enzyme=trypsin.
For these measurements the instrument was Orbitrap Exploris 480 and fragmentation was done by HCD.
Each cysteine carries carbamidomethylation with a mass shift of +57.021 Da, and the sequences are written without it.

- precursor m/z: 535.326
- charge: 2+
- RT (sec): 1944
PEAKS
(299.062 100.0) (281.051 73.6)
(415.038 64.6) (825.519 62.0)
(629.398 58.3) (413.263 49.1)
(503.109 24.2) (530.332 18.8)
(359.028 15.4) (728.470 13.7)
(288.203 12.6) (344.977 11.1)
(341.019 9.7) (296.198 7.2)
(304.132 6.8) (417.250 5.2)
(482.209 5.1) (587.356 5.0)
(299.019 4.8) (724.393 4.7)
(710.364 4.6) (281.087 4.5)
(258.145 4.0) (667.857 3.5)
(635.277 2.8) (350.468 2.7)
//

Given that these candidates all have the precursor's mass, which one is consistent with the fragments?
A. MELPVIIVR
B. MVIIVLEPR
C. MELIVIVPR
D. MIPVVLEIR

It's D: MIPVVLEIR.

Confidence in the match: 0.99
Peak annotations: 288.203 [y_2]; 296.198 [internal-PVV]; 413.263 [y_7^2]; 417.250 [y_3]; 530.332 [y_4]; 629.398 [y_5]; 728.470 [y_6]; 825.519 [y_7]